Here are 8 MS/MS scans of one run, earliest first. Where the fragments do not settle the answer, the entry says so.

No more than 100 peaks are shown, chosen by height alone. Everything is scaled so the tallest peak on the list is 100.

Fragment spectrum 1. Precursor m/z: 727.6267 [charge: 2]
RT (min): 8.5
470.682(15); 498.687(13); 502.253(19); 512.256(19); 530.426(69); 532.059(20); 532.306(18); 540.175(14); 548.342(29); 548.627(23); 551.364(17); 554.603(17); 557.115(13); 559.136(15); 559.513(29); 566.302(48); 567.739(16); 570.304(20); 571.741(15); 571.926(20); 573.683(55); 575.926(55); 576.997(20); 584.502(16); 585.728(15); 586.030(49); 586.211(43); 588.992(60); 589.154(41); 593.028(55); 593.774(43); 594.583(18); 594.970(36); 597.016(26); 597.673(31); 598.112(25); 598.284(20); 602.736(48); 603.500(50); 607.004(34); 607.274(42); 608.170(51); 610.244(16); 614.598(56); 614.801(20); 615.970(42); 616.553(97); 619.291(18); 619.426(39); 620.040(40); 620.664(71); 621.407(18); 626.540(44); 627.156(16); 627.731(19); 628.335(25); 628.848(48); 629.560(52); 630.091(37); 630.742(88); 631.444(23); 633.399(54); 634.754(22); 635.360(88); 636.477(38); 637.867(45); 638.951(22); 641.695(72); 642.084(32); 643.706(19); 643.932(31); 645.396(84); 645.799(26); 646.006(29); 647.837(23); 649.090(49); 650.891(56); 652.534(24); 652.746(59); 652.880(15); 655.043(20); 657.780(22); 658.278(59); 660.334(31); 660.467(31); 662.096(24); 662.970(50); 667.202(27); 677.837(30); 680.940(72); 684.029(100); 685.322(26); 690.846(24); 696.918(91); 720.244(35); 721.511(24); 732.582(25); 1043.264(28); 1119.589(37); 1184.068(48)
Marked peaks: no ion series assigned
Best candidate: no peptide assigned

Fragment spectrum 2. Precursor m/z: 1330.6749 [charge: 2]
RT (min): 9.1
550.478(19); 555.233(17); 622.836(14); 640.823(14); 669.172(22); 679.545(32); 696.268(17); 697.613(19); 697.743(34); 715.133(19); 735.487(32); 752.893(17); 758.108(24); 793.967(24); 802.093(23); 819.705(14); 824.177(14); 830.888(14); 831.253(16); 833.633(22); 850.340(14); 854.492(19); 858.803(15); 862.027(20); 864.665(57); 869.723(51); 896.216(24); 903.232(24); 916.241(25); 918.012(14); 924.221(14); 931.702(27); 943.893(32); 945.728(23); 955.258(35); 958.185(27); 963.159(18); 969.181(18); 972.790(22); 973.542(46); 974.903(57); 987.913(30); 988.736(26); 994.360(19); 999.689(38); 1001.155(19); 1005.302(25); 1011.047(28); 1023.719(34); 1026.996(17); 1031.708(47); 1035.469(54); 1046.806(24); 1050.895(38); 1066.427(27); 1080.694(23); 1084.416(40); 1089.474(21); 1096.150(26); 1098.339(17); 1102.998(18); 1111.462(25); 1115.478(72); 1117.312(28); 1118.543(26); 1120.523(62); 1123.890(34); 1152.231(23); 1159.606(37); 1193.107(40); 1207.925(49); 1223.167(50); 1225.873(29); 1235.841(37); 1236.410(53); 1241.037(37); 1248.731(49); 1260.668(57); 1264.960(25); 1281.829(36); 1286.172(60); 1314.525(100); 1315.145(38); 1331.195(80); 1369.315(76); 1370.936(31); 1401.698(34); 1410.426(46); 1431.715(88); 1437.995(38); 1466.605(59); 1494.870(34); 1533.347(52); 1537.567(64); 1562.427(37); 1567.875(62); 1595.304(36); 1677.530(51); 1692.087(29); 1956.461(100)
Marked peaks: no ion series assigned
Best candidate: no confident match

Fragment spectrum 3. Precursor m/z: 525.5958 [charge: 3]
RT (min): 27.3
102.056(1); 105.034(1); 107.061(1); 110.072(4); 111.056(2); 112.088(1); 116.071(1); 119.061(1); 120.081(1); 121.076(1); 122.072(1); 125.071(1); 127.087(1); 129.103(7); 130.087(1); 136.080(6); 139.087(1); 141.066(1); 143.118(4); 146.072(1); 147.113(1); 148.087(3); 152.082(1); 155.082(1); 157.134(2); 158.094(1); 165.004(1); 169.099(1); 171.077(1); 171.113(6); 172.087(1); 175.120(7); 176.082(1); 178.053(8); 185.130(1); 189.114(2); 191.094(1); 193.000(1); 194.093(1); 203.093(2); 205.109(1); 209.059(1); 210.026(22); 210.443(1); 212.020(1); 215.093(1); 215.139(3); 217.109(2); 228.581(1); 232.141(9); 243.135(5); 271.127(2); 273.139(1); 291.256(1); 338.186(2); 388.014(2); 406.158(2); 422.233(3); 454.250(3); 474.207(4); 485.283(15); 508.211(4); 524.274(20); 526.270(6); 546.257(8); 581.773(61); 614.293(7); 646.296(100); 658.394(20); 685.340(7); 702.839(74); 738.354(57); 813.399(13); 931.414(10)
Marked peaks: Imm-E (102.056) | Imm-R-17 (112.088) | a(2) (143.118) | internal AL-28 (157.134) | y(1)-17 (158.094) | b(2) (171.113) | y(3)-18(2+) (172.087) | y(1) (175.120) | internal AL (185.130) | internal LE-28 (215.139) | y(2) (232.141) | internal LE (243.135) | internal LEAC(cam) (474.207) | y(9)(2+) (546.257) | y(10)(2+) (581.773) | y(11)(2+) (646.296) | y(6)-17 (685.340) | y(12)(2+) (702.839) | y(13)(2+) (738.354) | y(7)-17 (813.399)
Best candidate: VALEAC(cam)TQARNEGR, firm, 98%

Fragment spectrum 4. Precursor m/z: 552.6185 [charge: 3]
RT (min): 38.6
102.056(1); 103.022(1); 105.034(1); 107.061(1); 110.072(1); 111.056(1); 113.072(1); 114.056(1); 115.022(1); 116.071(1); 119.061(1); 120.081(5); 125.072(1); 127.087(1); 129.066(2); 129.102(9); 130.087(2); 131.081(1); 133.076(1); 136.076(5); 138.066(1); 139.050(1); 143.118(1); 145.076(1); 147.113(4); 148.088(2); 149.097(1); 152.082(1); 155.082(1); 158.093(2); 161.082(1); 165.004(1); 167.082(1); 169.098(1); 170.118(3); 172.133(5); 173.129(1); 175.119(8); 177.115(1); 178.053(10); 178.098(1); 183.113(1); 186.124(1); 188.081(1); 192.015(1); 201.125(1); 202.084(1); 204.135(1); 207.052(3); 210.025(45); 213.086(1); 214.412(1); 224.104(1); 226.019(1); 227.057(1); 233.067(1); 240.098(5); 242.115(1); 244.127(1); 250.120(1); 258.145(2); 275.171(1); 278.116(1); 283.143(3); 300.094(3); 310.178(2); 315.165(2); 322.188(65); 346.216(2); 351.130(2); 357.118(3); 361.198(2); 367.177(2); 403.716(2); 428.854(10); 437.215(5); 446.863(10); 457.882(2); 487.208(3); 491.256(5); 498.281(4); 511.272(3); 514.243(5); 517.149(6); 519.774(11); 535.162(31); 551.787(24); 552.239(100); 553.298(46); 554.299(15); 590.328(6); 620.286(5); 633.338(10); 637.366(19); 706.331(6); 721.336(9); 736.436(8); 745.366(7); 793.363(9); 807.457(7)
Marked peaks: Imm-E (102.056) | Imm-F (120.081) | y(1)-18 (129.102) | y(1)-17 (130.087) | Imm-Y (136.076) | y(1) (147.113) | b(2)-17 (240.098) | y(2) (310.178) | b(3)-18 (367.177) | y(10)(2+) (498.281) | b(4)-18 (514.243) | y(6) (637.366) | y(7) (736.436)
Best candidate: QQQFETSAVGKAAYK, good, 90%

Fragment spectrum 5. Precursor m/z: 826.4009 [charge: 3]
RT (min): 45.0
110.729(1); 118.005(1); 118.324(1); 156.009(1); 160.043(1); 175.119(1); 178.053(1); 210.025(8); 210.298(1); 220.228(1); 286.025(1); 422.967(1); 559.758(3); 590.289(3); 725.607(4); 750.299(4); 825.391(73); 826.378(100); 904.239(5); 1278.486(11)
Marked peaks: no ion series assigned
Best candidate: not identified

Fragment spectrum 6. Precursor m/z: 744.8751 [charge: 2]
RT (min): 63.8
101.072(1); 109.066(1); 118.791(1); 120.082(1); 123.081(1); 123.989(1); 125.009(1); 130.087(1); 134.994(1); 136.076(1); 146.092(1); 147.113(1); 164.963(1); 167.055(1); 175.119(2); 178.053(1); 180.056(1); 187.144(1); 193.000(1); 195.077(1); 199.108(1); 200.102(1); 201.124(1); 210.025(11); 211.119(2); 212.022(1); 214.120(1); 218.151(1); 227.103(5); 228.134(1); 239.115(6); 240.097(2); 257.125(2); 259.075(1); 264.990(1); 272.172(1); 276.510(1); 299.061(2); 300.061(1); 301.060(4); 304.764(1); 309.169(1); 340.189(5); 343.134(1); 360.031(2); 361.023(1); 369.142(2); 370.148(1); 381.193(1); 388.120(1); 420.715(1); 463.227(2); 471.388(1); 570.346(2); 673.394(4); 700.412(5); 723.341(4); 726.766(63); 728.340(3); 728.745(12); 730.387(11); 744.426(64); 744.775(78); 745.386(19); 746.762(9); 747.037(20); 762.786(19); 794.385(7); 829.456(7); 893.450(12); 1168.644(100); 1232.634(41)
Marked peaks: a(1) (101.072) | y(1) (175.119) | b(2)-18 (239.115) | b(2)-17 (240.097) | b(2) (257.125) | internal PEL (340.189) | y(5) (463.227) | y(7) (723.341) | y(8)-64 (730.387) | y(8) (794.385) | y(9)-64 (829.456) | y(9) (893.450) | y(12) (1232.634)
Best candidate: QQPELVALM(ox)SGSGR, good, 90%

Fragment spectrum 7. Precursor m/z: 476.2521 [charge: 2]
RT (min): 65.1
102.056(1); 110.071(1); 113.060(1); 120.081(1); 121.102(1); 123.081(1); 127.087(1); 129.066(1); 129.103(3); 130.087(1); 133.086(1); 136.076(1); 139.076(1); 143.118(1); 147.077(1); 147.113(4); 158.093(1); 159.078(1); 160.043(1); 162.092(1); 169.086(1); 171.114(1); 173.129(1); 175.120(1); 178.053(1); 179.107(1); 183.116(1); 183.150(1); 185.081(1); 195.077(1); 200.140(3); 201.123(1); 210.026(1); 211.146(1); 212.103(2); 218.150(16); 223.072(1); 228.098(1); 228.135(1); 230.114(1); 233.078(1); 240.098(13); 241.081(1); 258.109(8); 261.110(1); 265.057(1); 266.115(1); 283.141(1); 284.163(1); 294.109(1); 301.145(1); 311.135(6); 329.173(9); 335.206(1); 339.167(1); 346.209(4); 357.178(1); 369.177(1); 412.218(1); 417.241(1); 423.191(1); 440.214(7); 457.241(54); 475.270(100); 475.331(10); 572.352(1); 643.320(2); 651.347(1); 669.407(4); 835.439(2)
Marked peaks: no ion series assigned
Best candidate: none found

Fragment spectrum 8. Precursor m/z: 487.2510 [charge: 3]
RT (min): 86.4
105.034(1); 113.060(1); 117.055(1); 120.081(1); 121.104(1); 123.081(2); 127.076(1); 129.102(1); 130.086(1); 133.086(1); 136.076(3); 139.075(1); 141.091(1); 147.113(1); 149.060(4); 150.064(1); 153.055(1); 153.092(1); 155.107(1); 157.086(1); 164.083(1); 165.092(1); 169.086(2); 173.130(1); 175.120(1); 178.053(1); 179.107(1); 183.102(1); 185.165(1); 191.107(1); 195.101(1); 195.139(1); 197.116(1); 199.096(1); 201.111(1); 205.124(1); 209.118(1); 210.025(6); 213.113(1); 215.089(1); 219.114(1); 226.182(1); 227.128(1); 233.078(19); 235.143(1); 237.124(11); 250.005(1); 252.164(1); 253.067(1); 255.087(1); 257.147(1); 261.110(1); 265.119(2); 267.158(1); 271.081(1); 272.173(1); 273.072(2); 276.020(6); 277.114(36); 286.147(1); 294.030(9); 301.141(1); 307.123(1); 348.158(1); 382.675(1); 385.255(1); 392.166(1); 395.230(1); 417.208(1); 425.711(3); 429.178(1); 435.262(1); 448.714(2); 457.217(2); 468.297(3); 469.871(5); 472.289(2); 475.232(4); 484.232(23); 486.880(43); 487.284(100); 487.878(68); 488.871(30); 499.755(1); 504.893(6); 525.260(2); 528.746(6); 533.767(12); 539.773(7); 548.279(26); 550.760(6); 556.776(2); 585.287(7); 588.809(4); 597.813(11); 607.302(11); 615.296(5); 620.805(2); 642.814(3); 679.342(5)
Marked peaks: no ion series assigned
Best candidate: none found

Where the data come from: The sample analysed here came from Chlamydomonas reinhardtii. The proteins underwent trypsin digestion. Instrument of acquisition: Q Exactive HF.